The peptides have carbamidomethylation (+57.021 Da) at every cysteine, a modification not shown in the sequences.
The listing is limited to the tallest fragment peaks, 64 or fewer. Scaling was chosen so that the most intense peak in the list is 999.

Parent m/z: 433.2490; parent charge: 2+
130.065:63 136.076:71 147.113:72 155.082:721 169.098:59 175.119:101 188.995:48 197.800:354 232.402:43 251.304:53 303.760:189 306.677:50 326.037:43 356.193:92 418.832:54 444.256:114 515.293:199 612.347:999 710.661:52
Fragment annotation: 175.119 y1, 444.256 y4, 515.293 y5, 612.347 y6, 306.677 y6^2+, 155.082 b2, 356.193 y3-NH3, 169.098 int(PA)
ID: GPVPAAPTR, probability 0.99
Calculated monoisotopic mass: 864.4818 Da
Mass error: +2.0 ppm
Matched intensity: 69%
Protein: Periaxin (PRX, A0A3Q2I4C1)
Residues: 178-186
Species: Equus caballus
Observed mass: 864.483 Da
Residues the ladder does not order: G1-P2, A6-T8

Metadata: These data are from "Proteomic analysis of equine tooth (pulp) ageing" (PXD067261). The sample comes from Equus caballus. Proteins were digested with trypsin. Measured on Q Exactive HF.